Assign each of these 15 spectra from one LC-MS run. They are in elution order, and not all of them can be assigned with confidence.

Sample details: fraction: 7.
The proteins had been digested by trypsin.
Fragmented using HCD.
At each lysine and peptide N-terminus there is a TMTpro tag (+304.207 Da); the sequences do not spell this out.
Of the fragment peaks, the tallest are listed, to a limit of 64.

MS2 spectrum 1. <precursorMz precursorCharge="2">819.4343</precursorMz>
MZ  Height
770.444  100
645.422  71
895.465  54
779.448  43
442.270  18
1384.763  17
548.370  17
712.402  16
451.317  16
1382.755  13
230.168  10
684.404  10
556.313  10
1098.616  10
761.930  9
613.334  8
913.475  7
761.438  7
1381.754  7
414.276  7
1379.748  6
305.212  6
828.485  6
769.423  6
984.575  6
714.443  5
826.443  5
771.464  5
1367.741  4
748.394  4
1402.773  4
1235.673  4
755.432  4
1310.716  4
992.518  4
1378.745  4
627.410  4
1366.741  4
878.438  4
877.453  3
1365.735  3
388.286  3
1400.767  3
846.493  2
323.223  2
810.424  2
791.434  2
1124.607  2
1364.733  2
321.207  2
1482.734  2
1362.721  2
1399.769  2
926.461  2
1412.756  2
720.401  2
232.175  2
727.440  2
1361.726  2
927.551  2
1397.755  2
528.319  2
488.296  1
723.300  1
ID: HNGVGGS(ph)PPK, 99%
Chemical formula: C56[13C]14H115N16[15N]4O22P; Monoisotopic mass: 1636.8584 Da; Precursor error: -2.6 ppm
Assigned peaks: tag ion at 305.212; a1 at 414.276; b1 at 442.270; y1 at 451.317; a2 at 528.319; y2 at 548.370; b2 at 556.313; b3 at 613.334; y3-H2O at 627.410; y3 at 645.422; a4 at 684.404; b4 at 712.402; y4-H3PO4 at 714.443; b5 at 769.423; parent-H3PO4 2+ at 770.444; y5-H3PO4 at 771.464; parent-H2O 2+ at 810.424; b6 at 826.443; y6-H3PO4 at 828.485; b7-H3PO4 at 895.465; y6 at 926.461; y7-H3PO4 at 927.551; y8-H3PO4 at 984.575; b8-H3PO4 at 992.518; y9-H3PO4 at 1098.616

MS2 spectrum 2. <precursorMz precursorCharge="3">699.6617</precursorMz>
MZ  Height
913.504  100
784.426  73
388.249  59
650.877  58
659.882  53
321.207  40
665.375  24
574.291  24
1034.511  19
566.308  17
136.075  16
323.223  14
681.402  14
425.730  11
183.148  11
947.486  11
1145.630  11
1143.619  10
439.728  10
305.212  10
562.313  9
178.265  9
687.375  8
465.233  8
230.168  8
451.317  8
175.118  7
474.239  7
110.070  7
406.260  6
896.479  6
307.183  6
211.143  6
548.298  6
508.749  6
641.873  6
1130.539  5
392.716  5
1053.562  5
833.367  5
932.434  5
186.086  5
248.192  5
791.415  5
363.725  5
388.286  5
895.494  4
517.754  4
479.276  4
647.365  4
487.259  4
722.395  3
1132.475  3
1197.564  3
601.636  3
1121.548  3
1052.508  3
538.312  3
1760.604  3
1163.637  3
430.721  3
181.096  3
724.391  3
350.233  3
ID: SSSVGS(ph)SSSYPISSAGPR, 80%; else SSSVGSS(ph)SSYPISSAGPR, 20%
The fragments leave the site open.
Assigned peaks, taking the likeliest candidate: imm(Y) at 136.075; y1 at 175.118; tag ion at 305.212; y8 2+ at 392.716; b2 at 479.276; y5 at 487.259; a3 at 538.312; b3-H2O at 548.298; b3 at 566.308; y6 at 574.291; b4-H2O at 647.365; b4 at 665.375; y7 at 687.375; b5 at 722.395; y8 at 784.426; b6-H3PO4 at 791.415; y9 at 947.486; y10 at 1034.511; b9-H3PO4 at 1052.508; y11 at 1121.548; b9-H2O at 1132.475

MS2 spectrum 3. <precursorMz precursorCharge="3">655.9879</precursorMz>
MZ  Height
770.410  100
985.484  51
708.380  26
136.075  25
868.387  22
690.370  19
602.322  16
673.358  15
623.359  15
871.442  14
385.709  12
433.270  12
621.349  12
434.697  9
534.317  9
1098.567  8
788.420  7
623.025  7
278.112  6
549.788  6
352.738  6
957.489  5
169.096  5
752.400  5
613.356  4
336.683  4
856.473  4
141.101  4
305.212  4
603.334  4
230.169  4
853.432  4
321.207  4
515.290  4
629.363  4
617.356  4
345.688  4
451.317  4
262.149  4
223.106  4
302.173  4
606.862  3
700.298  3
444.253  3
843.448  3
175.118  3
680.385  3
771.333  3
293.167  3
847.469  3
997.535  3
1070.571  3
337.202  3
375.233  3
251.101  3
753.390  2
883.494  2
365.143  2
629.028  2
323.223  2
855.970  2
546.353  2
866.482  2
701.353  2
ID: QTSSYNIPASAS(ph)ISR, 95%
Chemical formula: C74[13C]7H134N21[15N]2O31P; Monoisotopic mass: 1964.9529 Da; Precursor error: -5.6 ppm
Assigned peaks: imm(Y) at 136.075; internal PA-CO at 141.101; internal PA at 169.096; y1 at 175.118; internal SY-CO at 223.106; internal SY at 251.101; y2 at 262.149; internal YN at 278.112; tag ion at 305.212; internal SYN at 365.143; y3 at 375.233; y8-H3PO4 2+ at 385.709; b1 at 433.270; y8 2+ at 434.697; y4-H3PO4 at 444.253; y5-H3PO4 at 515.290; b2 at 534.317; y6-H3PO4 at 602.322; b3-H2O at 603.334; b3 at 621.349; y7-H3PO4 at 673.358; a4 at 680.385; b4-H2O at 690.370; y6 at 700.298; b4 at 708.380; y8-H3PO4 at 770.410; y7 at 771.333; a5 at 843.448; b5-H2O at 853.432; y8 at 868.387; b5 at 871.442; y9-H3PO4 at 883.494; a6 at 957.489; b6 at 985.484; y10-H3PO4 at 997.535; a7 at 1070.571; b7 at 1098.567

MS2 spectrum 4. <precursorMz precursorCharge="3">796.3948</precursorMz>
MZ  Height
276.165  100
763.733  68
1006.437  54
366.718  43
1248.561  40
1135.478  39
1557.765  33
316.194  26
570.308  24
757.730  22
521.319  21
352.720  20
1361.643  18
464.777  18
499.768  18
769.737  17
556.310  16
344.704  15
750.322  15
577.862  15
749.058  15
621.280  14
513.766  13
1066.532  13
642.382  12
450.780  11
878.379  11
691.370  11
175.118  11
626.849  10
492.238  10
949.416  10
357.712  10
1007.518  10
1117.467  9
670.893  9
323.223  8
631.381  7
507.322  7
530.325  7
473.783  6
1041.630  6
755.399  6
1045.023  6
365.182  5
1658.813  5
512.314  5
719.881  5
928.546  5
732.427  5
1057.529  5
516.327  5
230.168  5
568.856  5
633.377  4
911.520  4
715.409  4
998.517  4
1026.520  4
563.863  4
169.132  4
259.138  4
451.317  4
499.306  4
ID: RTS(ph)TPVILEGAQEETDTR, 85%; else RT(ph)STPVILEGAQEETDTR, 10%
The fragments leave the site open.
Chemical formula: C90[13C]7H165N26[15N]2O39P; Monoisotopic mass: 2386.1702 Da; Precursor error: -3.2 ppm
Assigned peaks, taking the likeliest candidate: y1 at 175.118; y2-NH3 at 259.138; y2 at 276.165; b3-H3PO4 2+ at 316.194; b3 2+ at 365.182; b4-H3PO4 2+ at 366.718; b6-H3PO4 2+ at 464.777; y4 at 492.238; b6 2+ at 513.766; b7-H3PO4 2+ at 521.319; b7 2+ at 570.308; b8-H3PO4 2+ at 577.862; y5 at 621.280; b8 2+ at 626.849; b3-H3PO4 at 631.381; b9-H3PO4 2+ at 642.382; b10-H3PO4 2+ at 670.893; b9 2+ at 691.370; b10 2+ at 719.881; b4-H3PO4 at 732.427; y6 at 750.322; b11 2+ at 755.399; parent-H3PO4 3+ at 763.733; y7 at 878.379; b6-H3PO4 at 928.546; y8 at 949.416; y9 at 1006.437; b16-H3PO4 2+ at 1007.518; b6 at 1026.520; b7-H3PO4 at 1041.630; y10-H2O at 1117.467; y10 at 1135.478; y11 at 1248.561; y12 at 1361.643; y14 at 1557.765; y15 at 1658.813

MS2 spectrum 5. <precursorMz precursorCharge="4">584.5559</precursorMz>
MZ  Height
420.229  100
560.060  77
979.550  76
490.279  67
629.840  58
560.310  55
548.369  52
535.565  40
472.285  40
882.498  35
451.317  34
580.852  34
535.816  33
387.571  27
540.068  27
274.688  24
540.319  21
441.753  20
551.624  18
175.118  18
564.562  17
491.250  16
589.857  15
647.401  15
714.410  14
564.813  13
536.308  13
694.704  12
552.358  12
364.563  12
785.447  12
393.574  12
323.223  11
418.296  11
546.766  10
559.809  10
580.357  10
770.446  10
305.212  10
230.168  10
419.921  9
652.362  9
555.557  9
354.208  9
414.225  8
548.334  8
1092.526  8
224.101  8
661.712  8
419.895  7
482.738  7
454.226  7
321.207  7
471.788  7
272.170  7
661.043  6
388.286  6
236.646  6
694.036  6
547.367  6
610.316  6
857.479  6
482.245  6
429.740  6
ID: KRS(ph)ES(ph)PPAELPSLR, 95%
Chemical formula: C83[13C]14H167N23[15N]4O34P2; Monoisotopic mass: 2334.1995 Da; Precursor error: -2.1 ppm
Assigned peaks: y1 at 175.118; y4 2+ at 236.646; tag ion at 305.212; b3 3+ at 354.208; y8 2+ at 441.753; y4 at 472.285; y9 2+ at 490.279; parent-H3PO4 4+ at 560.060; parent-H3PO4 4+ M+1 at 560.310; b5-H3PO4 2+ at 629.840; y6 at 714.410; y7 at 785.447; y8 at 882.498; y9 at 979.550

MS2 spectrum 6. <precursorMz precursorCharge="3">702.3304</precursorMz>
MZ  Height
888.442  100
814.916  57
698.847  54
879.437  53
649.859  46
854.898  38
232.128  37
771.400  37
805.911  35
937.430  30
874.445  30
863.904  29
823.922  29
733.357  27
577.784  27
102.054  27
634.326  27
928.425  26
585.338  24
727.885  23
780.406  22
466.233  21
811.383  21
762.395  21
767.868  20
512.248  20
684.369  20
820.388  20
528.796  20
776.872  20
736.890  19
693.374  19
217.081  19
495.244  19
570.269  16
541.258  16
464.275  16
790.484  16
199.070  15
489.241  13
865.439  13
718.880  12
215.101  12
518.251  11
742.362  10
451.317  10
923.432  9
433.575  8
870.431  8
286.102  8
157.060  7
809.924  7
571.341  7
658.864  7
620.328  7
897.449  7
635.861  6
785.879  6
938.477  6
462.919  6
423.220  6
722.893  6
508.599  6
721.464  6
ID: FRIS(ph)HELESSSSEVN, 98%
Chemical formula: C80[13C]7H139N22[15N]2O34P; Monoisotopic mass: 2103.9799 Da; Precursor error: -5.0 ppm
Assigned peaks: imm(E) at 102.054; internal ES-H2O at 199.070; y2-NH3 at 215.101; internal ES at 217.081; y2 at 232.128; b5-H3PO4 2+ at 464.275; b6-H3PO4 2+ at 528.796; b6 2+ at 577.784; b7-H3PO4 2+ at 585.338; b7 2+ at 634.326; b8-H3PO4 2+ at 649.859; b9-H3PO4 2+ at 693.374; b8 2+ at 698.847; b3 at 721.464; b9-H2O 2+ at 733.357; b10-H3PO4 2+ at 736.890; b9 2+ at 742.362; b10-H2O 2+ at 776.872; b11-H3PO4 2+ at 780.406; b10 2+ at 785.879; b4-H3PO4 at 790.484; b11-H2O 2+ at 820.388; b12-H3PO4 2+ at 823.922; b12-H2O 2+ at 863.904; b13-H3PO4 2+ at 888.442; b13-H2O 2+ at 928.425; b13 2+ at 937.430

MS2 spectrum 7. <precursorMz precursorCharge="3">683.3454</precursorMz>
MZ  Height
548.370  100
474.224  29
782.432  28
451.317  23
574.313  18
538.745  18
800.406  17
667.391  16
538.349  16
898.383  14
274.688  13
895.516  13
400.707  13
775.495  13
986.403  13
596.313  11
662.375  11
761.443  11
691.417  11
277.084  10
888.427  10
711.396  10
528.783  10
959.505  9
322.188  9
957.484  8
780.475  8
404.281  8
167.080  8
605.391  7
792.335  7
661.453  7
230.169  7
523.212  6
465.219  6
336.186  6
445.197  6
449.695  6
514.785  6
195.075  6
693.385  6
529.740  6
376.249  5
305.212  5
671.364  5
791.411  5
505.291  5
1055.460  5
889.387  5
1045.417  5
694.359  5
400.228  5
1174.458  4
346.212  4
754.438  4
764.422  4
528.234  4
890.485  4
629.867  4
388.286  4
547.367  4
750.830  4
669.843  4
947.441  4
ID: AES(ph)PEM(ox)EVNLPK, 99%
Chemical formula: C73[13C]14H145N16[15N]4O31PS; Monoisotopic mass: 2047.0194 Da; Precursor error: -2.5 ppm
Assigned peaks: y2 2+ at 274.688; tag ion at 305.212; b1 at 376.249; y1 at 451.317; b2 at 505.291; y2 at 548.370; b3-H3PO4 at 574.313; y3 at 661.453; b4-H3PO4 at 671.364; y4 at 775.495; b5-H3PO4 at 800.406; b5 at 898.383; b6-H3PO4 at 947.441; b6 at 1045.417; b7 at 1174.458

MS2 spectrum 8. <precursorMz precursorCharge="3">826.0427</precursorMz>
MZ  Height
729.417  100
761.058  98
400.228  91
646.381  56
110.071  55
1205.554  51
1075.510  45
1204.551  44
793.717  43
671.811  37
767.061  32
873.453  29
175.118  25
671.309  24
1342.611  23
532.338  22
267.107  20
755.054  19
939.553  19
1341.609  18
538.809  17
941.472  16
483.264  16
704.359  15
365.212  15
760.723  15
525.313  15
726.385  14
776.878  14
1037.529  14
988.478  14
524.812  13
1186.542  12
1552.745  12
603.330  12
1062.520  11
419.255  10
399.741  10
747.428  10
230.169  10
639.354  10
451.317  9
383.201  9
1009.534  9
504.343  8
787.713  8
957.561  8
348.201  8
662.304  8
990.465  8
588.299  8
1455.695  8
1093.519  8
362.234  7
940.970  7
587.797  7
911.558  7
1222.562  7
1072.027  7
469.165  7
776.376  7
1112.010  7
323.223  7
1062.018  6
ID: GGLNT(ph)PLHESDFSGVT(ph)PQR, 98%
Chemical formula: C94[13C]7H161N27[15N]2O39P2; Monoisotopic mass: 2475.1157 Da; Precursor error: -3.8 ppm
Assigned peaks: imm(H) at 110.071; y1 at 175.118; internal HE at 267.107; internal PLH at 348.201; b1 at 362.234; y3-NH3 at 383.201; y3 at 400.228; b2 at 419.255; internal HESD at 469.165; y4-H3PO4 at 483.264; a3 at 504.343; b3 at 532.338; b8-H3PO4 2+ at 538.809; b8 2+ at 587.797; b8 2+ M+1 at 588.299; b9-H3PO4 2+ at 603.330; y6-H3PO4 at 639.354; b4 at 646.381; y5-H2O at 662.304; y12-H3PO4 2+ at 671.309; y12-H3PO4 2+ M+1 at 671.811; b11-H3PO4 2+ at 704.359; y7-H3PO4 at 726.385; b5-H3PO4 at 729.417; y14-H3PO4 2+ at 776.376; y8-H3PO4 at 873.453; b7-H3PO4 at 939.553; y9-H3PO4 at 988.478; a7 at 1009.534; b7 at 1037.529; y10-H3PO4 at 1075.510; y11-H3PO4 at 1204.551; y11-H3PO4 M+1 at 1205.554; y12-H3PO4 at 1341.609; y12-H3PO4 M+1 at 1342.611

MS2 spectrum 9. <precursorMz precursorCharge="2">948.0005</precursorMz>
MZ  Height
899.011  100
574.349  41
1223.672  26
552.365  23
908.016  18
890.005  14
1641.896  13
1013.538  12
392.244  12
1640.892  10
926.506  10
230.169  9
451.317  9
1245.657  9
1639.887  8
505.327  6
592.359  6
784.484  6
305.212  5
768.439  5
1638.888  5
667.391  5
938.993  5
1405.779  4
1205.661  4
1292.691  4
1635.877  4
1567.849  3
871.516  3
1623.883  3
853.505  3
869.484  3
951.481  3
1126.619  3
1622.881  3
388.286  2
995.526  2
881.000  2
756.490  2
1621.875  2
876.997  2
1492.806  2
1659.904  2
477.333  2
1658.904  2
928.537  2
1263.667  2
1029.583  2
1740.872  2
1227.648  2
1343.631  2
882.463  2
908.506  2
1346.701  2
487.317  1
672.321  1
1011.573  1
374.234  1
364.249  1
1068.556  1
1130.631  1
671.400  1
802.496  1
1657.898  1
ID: SLS(ph)PLSGTTDTK, 99%
Chemical formula: C66[13C]14H138N15[15N]4O30P; Monoisotopic mass: 1893.9946 Da; Precursor error: -4.3 ppm
Assigned peaks: tag ion at 305.212; a1 at 364.249; b1 at 392.244; y1 at 451.317; a2 at 477.333; b2-H2O at 487.317; b2 at 505.327; y2 at 552.365; b3-H3PO4 at 574.349; y3 at 667.391; b4-H3PO4 at 671.400; b3 at 672.321; y4 at 768.439; b5-H3PO4 at 784.484; y5 at 869.484; b6-H3PO4 at 871.516; b5 at 882.463; parent-H3PO4 2+ at 899.011; y6 at 926.506; b7-H3PO4 at 928.537; parent-H2O 2+ at 938.993; b6-H2O at 951.481; y7-H2O at 995.526; y7 at 1013.538; b8-H3PO4 at 1029.583; y8 at 1126.619; b9-H3PO4 at 1130.631; y9-H2O at 1205.661; y9 at 1223.672; b10-H3PO4 at 1245.657; y10-H3PO4 at 1292.691; b10 at 1343.631; b11-H3PO4 at 1346.701; y11-H3PO4 at 1405.779

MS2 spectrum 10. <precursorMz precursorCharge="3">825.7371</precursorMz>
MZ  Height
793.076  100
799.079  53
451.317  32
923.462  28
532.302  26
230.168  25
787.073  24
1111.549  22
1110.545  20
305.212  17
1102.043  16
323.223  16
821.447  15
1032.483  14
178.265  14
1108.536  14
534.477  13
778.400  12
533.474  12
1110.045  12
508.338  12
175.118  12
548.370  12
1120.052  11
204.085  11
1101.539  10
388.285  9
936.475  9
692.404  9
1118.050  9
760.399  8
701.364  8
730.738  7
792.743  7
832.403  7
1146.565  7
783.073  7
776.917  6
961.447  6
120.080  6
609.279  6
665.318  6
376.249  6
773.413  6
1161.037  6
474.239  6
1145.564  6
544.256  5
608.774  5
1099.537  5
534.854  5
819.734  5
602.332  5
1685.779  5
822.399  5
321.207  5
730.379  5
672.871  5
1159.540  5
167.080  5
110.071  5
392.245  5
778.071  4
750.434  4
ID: TRTS(ph)QEELLAEMVQGQNR at M+1, 35%; else T(ph)RTSQEELLAEMVQGQNR at M+1, 35%; else TRT(ph)SQEELLAEMVQGQNR at M+1, 20%
The fragments leave the site open.
Assigned peaks, taking the likeliest candidate: y1 at 175.118; tag ion at 305.212; y4 at 474.239; b6 2+ at 544.256; b7 2+ at 608.774; b7 2+ M+1 at 609.279; b8 2+ at 665.318; b9-H3PO4 2+ at 672.871; y6 at 701.364; parent-H3PO4 3+ at 792.743; parent-H3PO4 3+ M+1 at 793.076; y7 at 832.403; y8 at 961.447; y9 at 1032.483; y10 at 1145.564; y10 M+1 at 1146.565

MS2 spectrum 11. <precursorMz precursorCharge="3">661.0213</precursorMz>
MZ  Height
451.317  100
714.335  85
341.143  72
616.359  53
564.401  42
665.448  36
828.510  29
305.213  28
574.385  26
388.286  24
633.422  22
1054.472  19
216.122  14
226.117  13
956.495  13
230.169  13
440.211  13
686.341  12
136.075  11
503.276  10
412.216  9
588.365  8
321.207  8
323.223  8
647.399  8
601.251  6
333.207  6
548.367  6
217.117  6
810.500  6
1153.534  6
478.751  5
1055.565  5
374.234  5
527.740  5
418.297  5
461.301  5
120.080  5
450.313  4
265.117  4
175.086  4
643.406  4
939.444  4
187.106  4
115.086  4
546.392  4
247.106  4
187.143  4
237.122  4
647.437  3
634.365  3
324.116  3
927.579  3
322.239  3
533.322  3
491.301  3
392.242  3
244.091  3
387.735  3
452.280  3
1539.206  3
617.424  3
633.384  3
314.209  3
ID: S(ph)ELPQDVYTIK, 85%; else something unlisted, 15%
Chemical formula: C74[13C]14H144N15[15N]4O29P; Monoisotopic mass: 1980.0466 Da; Precursor error: -2.3 ppm
Assigned peaks: imm(Y) at 136.075; internal PQ at 226.117; internal YT-CO at 237.122; internal QD at 244.091; internal YT-H2O at 247.106; internal YT at 265.117; tag ion at 305.213; internal PQD at 341.143; internal PQDV at 440.211; y1 at 451.317; b2-H3PO4 at 503.276; y2-H2O at 546.392; y2 at 564.401; b2 at 601.251; b3-H3PO4 at 616.359; y8 2+ at 634.365; y3-H2O at 647.437; y3 at 665.448; a3 at 686.341; b3 at 714.335; y4-H2O at 810.500; y4 at 828.510; y5 at 927.579; b5 at 939.444; b6-H3PO4 at 956.495; b6 at 1054.472; b7-H3PO4 at 1055.565; b7 at 1153.534

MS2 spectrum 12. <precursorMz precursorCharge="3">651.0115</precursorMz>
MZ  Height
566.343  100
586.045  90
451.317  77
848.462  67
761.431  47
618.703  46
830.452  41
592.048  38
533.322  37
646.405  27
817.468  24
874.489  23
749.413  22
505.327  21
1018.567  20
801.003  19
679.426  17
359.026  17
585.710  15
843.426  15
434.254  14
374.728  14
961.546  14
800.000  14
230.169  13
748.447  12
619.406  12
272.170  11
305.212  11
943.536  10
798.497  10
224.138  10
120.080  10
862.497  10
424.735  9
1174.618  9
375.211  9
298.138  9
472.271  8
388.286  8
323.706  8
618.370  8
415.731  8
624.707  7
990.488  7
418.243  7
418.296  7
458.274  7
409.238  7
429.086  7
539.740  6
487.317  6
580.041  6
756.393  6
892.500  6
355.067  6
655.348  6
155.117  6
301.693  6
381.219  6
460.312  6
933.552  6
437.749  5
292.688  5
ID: EVLDSLGSS(ph)LDK, 95%
Chemical formula: C69[13C]14H142N15[15N]4O31P; Monoisotopic mass: 1950.0208 Da; Precursor error: -4.2 ppm
Assigned peaks: tag ion at 305.212; y4-H3PO4 2+ at 374.728; y5-H3PO4 2+ at 418.243; b1 at 434.254; y1 at 451.317; a2 at 505.327; b2 at 533.322; y2 at 566.343; b3 at 646.405; y3 at 679.426; y4-H3PO4 at 748.447; b4 at 761.431; b5-H2O at 830.452; b5 at 848.462; y6-H3PO4 at 892.500; a6 at 933.552; b6-H2O at 943.536; b6 at 961.546; b7 at 1018.567; b9-H3PO4 at 1174.618

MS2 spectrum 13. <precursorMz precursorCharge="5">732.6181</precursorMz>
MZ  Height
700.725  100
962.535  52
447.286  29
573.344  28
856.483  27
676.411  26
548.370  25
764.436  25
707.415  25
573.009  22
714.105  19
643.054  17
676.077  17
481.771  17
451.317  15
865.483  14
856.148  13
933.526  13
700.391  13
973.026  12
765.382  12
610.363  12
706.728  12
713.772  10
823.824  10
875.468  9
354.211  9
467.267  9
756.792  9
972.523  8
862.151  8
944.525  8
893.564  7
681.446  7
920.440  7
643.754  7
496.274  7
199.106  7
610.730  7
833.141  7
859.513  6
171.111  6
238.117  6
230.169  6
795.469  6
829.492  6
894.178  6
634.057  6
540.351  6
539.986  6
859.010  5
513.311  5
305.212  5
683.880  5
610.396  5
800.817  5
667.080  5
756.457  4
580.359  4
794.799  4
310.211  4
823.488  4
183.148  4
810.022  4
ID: SKS(ph)PPKVPIVIQDDSLPTGPPPQIR, 85%; else S(ph)KSPPKVPIVIQDDSLPTGPPPQIR, 15%
The fragments leave the site open.
Chemical formula: C144[13C]21H276N35[15N]6O48P; Monoisotopic mass: 3658.0681 Da; Precursor error: -3.8 ppm
Assigned peaks, taking the likeliest candidate: tag ion at 305.212; internal VPI at 310.211; y6 2+ at 354.211; b3-H3PO4 2+ at 447.286; y9 2+ at 481.771; b3 2+ at 496.274; y4 at 513.311; b6 3+ at 539.986; b7 3+ at 573.009; b7 3+ M+1 at 573.344; y5 at 610.363; b9 3+ at 643.054; b10 3+ at 676.077; b10 3+ M+1 at 676.411; y6 at 707.415; b11 3+ at 713.772; b11 3+ M+1 at 714.105; b12 3+ at 756.457; b12 3+ M+1 at 756.792; y7 at 764.436; b13 3+ at 794.799; b7-H3PO4 2+ at 810.022; b14 3+ at 833.141; b7 2+ at 859.010; b7 2+ M+1 at 859.513; b15 3+ at 862.151; y8 at 865.483; b3-H3PO4 at 893.564; y9-H2O at 944.525; y9 at 962.535

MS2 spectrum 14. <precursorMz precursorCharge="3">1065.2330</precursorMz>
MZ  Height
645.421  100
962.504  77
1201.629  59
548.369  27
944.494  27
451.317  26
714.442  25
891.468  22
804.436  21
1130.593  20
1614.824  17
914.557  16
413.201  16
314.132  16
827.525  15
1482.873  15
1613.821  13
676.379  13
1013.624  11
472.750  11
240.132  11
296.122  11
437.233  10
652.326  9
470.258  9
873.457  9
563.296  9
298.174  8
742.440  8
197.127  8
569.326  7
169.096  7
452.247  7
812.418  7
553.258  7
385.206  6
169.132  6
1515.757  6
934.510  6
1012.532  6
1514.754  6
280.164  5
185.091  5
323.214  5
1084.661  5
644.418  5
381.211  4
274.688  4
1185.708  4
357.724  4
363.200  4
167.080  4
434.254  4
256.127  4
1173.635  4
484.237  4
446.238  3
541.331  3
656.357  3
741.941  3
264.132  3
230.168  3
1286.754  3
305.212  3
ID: EELQSAPAAPSEVPVTTAVSLS(ph)PPK, 99%
Chemical formula: C126[13C]14H232N29[15N]4O48P; Monoisotopic mass: 3192.6816 Da; Precursor error: -1.4 ppm
Assigned peaks: internal PS-H2O at 167.080; internal AP at 169.096; internal VP-CO at 169.132; internal PS at 185.091; internal VP at 197.127; internal APA at 240.132; internal SAP at 256.127; y2 2+ at 274.688; internal PVT-H2O at 280.164; internal PSE-H2O at 296.122; internal PVT at 298.174; tag ion at 305.212; internal PSE at 314.132; y3 2+ at 323.214; y4-H3PO4 2+ at 357.724; internal PSEV at 413.201; b1 at 434.254; y1 at 451.317; internal PVTTA at 470.258; y2 at 548.369; internal PAAPSE at 553.258; b2 at 563.296; internal PVTTAV at 569.326; y3 at 645.421; b3 at 676.379; y4-H3PO4 at 714.442; y12-H3PO4 2+ at 741.941; b4 at 804.436; y4 at 812.418; y5-H3PO4 at 827.525; b5-H2O at 873.457; b5 at 891.468; y6-H3PO4 at 914.557; a6 at 934.510; b6-H2O at 944.494; b6 at 962.504; y6 at 1012.532; y7-H3PO4 at 1013.624; y8-H3PO4 at 1084.661; b8 at 1130.593; a9 at 1173.635; y9-H3PO4 at 1185.708; b9 at 1201.629; y10-H3PO4 at 1286.754; y12-H3PO4 at 1482.873; b12 at 1514.754; b12 M+1 at 1515.757; b13 at 1613.821; b13 M+1 at 1614.824

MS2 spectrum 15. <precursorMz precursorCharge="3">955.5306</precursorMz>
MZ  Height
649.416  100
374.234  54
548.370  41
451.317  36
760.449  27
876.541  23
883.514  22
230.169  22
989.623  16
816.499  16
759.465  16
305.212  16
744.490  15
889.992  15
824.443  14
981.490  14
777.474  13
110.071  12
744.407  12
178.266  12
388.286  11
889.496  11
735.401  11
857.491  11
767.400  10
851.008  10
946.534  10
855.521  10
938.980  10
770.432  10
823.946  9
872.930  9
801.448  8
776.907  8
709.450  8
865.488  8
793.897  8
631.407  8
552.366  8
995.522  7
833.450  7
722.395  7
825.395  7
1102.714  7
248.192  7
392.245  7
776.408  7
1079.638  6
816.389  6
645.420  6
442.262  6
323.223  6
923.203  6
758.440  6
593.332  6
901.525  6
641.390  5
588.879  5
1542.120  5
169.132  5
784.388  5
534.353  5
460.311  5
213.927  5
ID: S(ph)PGLELPVM(ox)SHTILLVQPTK, 75%; else something unlisted, 25%
Assigned peaks: imm(H) at 110.071; tag ion at 305.212; y1 at 451.317; y2-H2O at 534.353; y2 at 552.366; y3-H2O at 631.407; b4-H3PO4 at 641.390; y3 at 649.416; y4-H2O at 759.465; y4-NH3 at 760.449; b5-H3PO4 at 770.432; b12-H3PO4 2+ at 776.408; b12-H3PO4 2+ M+1 at 776.907; y4 at 777.474; b12-H2O 2+ at 816.389; b12 2+ at 825.395; b13-H2O 2+ at 872.930; y5 at 876.541; b6-H3PO4 at 883.514; b14-H3PO4 2+ at 889.496; b14-H3PO4 2+ M+1 at 889.992; b6 at 981.490; y6 at 989.623; b8-H3PO4 at 1079.638; y7 at 1102.714